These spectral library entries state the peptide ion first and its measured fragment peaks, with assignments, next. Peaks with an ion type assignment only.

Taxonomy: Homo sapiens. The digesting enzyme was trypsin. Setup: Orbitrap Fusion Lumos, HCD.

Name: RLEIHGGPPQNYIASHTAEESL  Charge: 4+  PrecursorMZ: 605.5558
132.102 / 43.3 y1
136.076 / 40.8 immonium Y
219.134 / 58.0 y2
382.214 / 26.2 b7^2
512.318 / 11.5 b4
543.295 / 26.9 b10^2
600.317 / 72.2 b11^2
601.052 / 17.2 precursor-H2O^4
601.303 / 26.6 precursor-NH3^4
648.333 / 12.1 b18^3
649.379 / 15.0 b5
681.848 / 27.2 b12^2
691.348 / 64.1 b19^3
734.362 / 50.1 b20^3
734.697 / 100.0 b20^3 M+1
763.373 / 24.4 b21^3
763.707 / 59.4 b21^3 M+1
926.420 / 17.1 y9-H2O
936.477 / 11.0 b17^2
944.431 / 25.5 y9
Reliability: 0.99

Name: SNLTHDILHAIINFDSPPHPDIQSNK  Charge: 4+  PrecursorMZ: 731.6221
110.071 / 24.0 immonium H
120.081 / 28.3 immonium F
129.102 / 19.8 y1-H2O
202.082 / 29.4 b2
315.166 / 11.1 b3
322.187 / 9.8 internal LHA
516.266 / 47.1 b9^2
551.785 / 100.0 b10^2
566.790 / 37.3 y10^2
608.327 / 45.4 b11^2
610.306 / 38.5 y11^2
664.868 / 21.1 b12^2
708.359 / 14.3 b19^3
721.891 / 20.2 b13^2
727.118 / 12.5 precursor-H2O^4
727.366 / 24.7 precursor-NH3^4
727.616 / 27.8 precursor-NH3^4 M+1
741.353 / 14.9 y13^2
741.854 / 15.8 y13^2 M+1
781.385 / 9.9 b7
795.422 / 9.1 b14^2
798.374 / 34.7 y14^2
798.876 / 37.2 y14^2 M+1
801.408 / 42.6 y7
836.757 / 12.4 y22^3
837.092 / 25.3 y22^3 M+1
852.937 / 27.0 b15^2
854.916 / 33.5 y15^2
855.418 / 40.2 y15^2 M+1
887.947 / 9.6 b16-NH3^2
894.466 / 25.5 b8
896.453 / 14.2 b16^2
911.456 / 10.7 y16^2
911.960 / 19.1 y16^2 M+1
938.468 / 12.9 y8
946.977 / 14.9 y17^2
1035.521 / 14.9 y9
1132.572 / 20.8 y10
1821.924 / 18.0 y16
Reliability: 0.99

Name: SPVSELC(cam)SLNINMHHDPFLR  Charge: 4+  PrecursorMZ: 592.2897
110.071 / 8.8 immonium H
133.043 / 21.6 immonium C(cam)
157.097 / 17.7 a2
173.128 / 22.0 internal SL-CO
175.119 / 11.5 y1
185.092 / 12.9 b2
200.139 / 8.5 internal LN-CO
201.123 / 8.9 internal SL
228.134 / 10.3 internal LN
284.160 / 14.4 b3
371.192 / 8.4 b4
461.238 / 10.8 y7^2
465.231 / 10.9 y11^3
482.224 / 13.3 b5-H2O
500.235 / 35.3 b5
526.758 / 8.5 y8^2
532.324 / 90.5 y4
583.779 / 45.7 y9^2
588.035 / 14.3 precursor-NH3^4
588.285 / 11.2 precursor-NH3^4 M+1
588.535 / 15.4 precursor-NH3^4 M+2
613.319 / 32.2 b6
640.322 / 39.1 y10^2
647.350 / 14.1 y5
688.829 / 13.9 y11-NH3^2
697.343 / 100.0 y11^2
728.020 / 8.9 y18^3
753.885 / 41.1 y12^2
773.350 / 12.8 b7
784.409 / 24.5 y6
788.888 / 14.7 y13-NH3^2
797.401 / 56.4 y13^2
842.371 / 25.6 b8-H2O
860.381 / 20.1 b8
877.416 / 12.0 y14^2
877.917 / 16.4 y14^2 M+1
921.470 / 11.1 y7
Reliability: 0.99